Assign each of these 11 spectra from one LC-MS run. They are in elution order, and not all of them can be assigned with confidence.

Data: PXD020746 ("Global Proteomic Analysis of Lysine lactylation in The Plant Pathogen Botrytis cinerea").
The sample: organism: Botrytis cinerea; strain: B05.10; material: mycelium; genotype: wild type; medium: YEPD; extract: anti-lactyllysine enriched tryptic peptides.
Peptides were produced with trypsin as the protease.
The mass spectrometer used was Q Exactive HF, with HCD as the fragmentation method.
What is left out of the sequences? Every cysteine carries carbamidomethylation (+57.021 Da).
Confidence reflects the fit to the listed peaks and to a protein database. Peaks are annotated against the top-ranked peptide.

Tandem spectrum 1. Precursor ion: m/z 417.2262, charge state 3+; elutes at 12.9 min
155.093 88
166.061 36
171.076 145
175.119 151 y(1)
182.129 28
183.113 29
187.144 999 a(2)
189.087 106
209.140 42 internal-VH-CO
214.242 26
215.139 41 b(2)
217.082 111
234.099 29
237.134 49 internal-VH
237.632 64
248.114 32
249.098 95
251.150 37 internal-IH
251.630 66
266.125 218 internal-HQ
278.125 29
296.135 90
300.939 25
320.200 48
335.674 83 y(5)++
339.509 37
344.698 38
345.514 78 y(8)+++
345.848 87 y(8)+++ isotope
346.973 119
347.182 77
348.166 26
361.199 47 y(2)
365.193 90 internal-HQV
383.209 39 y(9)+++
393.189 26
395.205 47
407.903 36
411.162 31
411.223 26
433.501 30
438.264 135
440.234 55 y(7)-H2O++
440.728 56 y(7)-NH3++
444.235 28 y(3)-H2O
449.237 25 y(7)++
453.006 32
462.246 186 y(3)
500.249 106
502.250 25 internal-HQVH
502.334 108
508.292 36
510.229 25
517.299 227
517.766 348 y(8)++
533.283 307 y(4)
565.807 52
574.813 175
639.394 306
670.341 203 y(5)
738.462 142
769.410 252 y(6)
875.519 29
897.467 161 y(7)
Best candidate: TIHQVHATWR isolated at M+1
Probability: 0.99
Chemical formula: C56H85N19O14 | Matched intensity: 55% | Backbone bonds with an ion: 9 of 9 | Precursor neutral mass: 1248.657 Da (M+1 peak)

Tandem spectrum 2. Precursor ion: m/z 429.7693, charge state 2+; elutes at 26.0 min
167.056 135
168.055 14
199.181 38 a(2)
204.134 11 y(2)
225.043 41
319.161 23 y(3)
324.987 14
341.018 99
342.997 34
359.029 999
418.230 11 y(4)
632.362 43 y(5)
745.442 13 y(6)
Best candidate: LIK[hydroxyisobutyryl]VDGK
Probability: 0.40
Precursor neutral mass: 857.524 Da

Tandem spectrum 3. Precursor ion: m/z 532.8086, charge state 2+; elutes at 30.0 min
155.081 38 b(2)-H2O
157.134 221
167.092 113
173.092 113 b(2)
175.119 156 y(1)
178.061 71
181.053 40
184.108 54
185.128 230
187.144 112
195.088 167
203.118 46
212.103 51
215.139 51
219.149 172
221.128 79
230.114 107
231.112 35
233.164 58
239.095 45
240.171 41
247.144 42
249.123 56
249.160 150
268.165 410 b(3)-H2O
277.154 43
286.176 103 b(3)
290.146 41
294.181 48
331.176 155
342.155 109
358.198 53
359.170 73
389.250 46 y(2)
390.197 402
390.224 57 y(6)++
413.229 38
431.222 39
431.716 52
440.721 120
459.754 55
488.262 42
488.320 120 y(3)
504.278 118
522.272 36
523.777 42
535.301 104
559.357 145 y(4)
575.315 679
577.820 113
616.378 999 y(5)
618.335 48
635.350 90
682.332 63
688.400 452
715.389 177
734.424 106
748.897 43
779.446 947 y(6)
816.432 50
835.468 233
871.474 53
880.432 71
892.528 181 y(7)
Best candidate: ATIYGAVK[hydroxyisobutyryl]R
Probability: 0.90
Chemical formula: C48H81N13O14 | Precursor error: +0.0 ppm | Matched intensity: 37% | Backbone bonds with an ion: 7 of 8 | Precursor neutral mass: 1063.603 Da

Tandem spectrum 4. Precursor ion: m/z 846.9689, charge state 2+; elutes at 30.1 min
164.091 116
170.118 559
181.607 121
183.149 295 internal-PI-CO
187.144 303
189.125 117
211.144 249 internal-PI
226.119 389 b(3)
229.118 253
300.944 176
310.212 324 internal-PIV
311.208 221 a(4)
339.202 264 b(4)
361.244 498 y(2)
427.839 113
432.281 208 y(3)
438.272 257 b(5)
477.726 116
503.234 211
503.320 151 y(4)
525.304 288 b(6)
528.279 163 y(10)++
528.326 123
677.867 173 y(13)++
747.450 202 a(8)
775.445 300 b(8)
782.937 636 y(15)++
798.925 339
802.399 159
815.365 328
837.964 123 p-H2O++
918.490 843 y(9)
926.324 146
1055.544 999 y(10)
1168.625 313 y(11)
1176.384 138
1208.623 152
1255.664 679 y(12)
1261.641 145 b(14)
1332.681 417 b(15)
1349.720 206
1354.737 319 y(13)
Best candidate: GAPIVSLHGDAATAAK[hydroxyisobutyryl]K
Probability: 0.75
Lower-ranked matches: GAPIVSLHGDAATAAKK[hydroxyisobutyryl], probability 0.15
Precursor neutral mass: 1691.923 Da

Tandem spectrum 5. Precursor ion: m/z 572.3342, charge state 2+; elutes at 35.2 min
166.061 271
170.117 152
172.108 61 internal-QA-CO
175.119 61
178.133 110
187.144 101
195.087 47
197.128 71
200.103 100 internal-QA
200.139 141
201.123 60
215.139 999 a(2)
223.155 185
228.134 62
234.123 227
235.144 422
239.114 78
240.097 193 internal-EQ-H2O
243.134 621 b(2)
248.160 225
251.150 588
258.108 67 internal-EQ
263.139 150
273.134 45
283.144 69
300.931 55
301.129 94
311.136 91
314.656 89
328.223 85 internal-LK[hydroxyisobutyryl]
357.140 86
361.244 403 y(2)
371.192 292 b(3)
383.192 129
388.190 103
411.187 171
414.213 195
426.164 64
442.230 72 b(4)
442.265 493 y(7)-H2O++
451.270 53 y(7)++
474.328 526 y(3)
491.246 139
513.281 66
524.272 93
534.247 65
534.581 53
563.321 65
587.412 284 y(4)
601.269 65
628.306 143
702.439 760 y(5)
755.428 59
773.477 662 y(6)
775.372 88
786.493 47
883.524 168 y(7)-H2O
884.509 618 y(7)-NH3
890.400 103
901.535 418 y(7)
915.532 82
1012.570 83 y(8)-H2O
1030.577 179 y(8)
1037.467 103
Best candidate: LEQADLLK[hydroxyisobutyryl]K
Probability: 0.85
Chemical formula: C51H90N12O17 | Precursor error: -0.7 ppm | Matched intensity: 57% | Backbone bonds with an ion: 7 of 8 | Precursor neutral mass: 1142.654 Da

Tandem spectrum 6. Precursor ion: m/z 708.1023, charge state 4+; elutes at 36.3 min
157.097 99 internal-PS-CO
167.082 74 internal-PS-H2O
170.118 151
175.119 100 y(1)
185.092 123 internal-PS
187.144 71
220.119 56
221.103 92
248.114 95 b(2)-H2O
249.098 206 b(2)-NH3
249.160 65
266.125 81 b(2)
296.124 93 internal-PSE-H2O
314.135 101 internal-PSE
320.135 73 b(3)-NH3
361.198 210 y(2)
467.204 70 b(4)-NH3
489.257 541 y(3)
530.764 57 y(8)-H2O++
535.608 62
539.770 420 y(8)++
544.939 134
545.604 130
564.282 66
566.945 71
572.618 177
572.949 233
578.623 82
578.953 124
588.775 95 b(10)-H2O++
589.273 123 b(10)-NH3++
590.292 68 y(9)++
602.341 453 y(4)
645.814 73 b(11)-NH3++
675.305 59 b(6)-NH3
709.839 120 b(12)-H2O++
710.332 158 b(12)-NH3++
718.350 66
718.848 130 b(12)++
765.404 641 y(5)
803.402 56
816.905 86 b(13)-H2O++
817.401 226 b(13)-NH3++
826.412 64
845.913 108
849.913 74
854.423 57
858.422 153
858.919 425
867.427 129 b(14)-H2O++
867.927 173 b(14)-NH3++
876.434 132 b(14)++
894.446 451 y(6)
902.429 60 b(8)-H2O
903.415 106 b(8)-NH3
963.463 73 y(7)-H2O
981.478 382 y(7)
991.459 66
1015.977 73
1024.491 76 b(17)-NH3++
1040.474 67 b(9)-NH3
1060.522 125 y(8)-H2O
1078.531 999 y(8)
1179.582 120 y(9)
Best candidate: QHAFAHIDHHLEK[hydroxyisobutyryl]TPSEYIQWR
Probability: 0.90
Chemical formula: C129H185N37O36 | Precursor error: +0.6 ppm | Matched intensity: 74% | Backbone bonds with an ion: 11 of 21 | Precursor neutral mass: 2828.380 Da

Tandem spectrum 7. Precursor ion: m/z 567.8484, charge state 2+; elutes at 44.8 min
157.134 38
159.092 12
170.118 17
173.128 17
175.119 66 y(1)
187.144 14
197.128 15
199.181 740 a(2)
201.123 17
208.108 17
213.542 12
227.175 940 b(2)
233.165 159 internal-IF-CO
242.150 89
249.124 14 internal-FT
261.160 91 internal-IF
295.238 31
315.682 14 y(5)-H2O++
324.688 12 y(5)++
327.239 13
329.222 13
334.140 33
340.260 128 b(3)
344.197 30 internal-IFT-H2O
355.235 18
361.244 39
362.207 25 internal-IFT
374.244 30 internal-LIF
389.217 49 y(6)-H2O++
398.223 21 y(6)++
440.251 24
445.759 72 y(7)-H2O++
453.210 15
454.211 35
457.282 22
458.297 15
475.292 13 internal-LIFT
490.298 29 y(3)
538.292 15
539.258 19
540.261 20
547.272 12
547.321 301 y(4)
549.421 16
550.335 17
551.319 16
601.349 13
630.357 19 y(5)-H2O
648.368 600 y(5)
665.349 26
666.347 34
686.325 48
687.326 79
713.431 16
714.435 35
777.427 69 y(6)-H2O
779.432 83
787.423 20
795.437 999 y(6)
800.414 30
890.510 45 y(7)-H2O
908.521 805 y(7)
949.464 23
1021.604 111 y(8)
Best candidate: ILIFTGTK[hydroxyisobutyryl]R
Probability: 0.90
Chemical formula: C53H91N13O14 | Precursor error: +1.2 ppm | Matched intensity: 84% | Backbone bonds with an ion: 7 of 8 | Precursor neutral mass: 1133.682 Da

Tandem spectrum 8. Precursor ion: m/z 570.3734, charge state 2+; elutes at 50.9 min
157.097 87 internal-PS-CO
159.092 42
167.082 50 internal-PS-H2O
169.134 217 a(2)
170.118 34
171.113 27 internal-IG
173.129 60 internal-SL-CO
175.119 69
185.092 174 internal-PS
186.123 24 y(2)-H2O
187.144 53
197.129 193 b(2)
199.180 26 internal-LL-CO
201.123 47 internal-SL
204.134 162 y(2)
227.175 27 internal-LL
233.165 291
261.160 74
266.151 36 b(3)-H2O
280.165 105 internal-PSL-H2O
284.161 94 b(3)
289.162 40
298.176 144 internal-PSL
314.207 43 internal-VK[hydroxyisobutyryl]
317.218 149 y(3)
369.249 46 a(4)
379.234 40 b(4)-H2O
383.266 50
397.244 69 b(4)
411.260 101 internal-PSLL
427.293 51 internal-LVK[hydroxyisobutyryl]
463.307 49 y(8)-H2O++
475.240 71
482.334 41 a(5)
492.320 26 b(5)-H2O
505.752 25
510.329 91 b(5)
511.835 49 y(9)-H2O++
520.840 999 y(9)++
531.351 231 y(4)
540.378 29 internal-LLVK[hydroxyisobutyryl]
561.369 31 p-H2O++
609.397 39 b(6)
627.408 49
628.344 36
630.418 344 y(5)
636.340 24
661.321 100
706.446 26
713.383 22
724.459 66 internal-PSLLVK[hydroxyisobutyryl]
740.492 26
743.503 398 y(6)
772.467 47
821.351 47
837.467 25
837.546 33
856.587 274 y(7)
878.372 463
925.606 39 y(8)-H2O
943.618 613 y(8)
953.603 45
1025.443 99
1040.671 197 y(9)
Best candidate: VPSLLVK[hydroxyisobutyryl]IGK
Probability: 0.90
Chemical formula: C54H98N12O14 | Precursor error: -0.3 ppm | Matched intensity: 75% | Backbone bonds with an ion: 8 of 9 | Precursor neutral mass: 1138.732 Da

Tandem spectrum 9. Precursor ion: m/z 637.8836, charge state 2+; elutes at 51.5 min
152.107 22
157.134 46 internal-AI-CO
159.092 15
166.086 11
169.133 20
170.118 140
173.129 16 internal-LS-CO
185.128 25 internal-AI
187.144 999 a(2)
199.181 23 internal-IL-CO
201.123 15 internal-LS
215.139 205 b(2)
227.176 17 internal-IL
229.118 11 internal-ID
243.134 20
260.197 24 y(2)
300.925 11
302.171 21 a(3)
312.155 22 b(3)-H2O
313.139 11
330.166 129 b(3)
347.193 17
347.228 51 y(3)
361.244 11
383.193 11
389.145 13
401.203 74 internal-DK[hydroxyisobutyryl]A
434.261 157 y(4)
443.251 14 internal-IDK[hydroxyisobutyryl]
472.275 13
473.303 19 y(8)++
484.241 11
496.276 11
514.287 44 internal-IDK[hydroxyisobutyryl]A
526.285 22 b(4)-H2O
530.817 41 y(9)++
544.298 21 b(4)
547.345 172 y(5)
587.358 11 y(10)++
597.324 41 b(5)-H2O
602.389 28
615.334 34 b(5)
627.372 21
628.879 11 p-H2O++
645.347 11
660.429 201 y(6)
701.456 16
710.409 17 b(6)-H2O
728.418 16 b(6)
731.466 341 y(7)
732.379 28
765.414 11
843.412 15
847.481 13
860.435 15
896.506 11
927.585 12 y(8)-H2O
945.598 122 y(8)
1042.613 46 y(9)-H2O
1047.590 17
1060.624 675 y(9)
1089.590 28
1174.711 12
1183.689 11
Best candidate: TIDK[hydroxyisobutyryl]AILSSLK
Probability: 0.90
Chemical formula: C57H103N13O19 | Precursor error: +2.6 ppm | Matched intensity: 87% | Backbone bonds with an ion: 9 of 10 | Precursor neutral mass: 1273.753 Da

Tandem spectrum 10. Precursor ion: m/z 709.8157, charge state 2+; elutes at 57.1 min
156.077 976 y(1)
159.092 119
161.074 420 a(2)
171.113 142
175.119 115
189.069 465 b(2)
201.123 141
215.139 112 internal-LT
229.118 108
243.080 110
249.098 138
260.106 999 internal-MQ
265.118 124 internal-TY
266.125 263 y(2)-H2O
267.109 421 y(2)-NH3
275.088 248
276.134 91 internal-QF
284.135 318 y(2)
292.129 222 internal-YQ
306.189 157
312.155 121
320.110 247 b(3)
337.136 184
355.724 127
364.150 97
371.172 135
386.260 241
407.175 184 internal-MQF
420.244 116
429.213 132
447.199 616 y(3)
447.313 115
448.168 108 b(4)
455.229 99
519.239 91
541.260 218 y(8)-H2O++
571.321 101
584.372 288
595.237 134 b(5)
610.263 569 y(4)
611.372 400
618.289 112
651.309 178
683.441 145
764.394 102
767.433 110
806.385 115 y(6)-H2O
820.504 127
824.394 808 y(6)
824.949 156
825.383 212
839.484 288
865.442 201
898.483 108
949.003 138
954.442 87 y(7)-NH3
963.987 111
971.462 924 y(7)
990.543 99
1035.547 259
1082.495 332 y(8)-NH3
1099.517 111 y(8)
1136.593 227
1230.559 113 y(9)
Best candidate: GMMQFLTYYQH
Probability: 0.99
Chemical formula: C65H91N15O17S2 | Precursor error: +0.7 ppm | Matched intensity: 60% | Backbone bonds with an ion: 8 of 10 | Precursor neutral mass: 1417.617 Da

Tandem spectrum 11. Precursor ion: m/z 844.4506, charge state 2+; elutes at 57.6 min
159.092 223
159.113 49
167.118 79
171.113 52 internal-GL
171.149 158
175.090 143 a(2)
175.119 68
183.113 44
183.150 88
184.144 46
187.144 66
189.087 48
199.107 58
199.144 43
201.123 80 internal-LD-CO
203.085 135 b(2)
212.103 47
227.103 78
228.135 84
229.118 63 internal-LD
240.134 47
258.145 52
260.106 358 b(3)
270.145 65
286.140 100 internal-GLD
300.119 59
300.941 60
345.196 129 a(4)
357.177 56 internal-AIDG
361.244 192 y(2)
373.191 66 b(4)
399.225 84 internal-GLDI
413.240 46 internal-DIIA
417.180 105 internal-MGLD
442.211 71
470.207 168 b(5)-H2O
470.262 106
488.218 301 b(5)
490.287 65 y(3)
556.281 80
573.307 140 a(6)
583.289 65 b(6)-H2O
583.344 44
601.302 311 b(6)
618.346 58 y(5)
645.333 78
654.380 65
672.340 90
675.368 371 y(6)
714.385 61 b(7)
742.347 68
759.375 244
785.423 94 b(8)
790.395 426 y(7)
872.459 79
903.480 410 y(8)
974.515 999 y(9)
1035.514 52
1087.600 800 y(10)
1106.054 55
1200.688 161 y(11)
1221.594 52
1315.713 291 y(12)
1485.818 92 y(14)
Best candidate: AMGLDIIAIDGGAEK[hydroxyisobutyryl]K
Probability: 0.85
Chemical formula: C73H126N18O25S | Precursor error: +0.3 ppm | Matched intensity: 72% | Backbone bonds with an ion: 12 of 15 | Precursor neutral mass: 1686.887 Da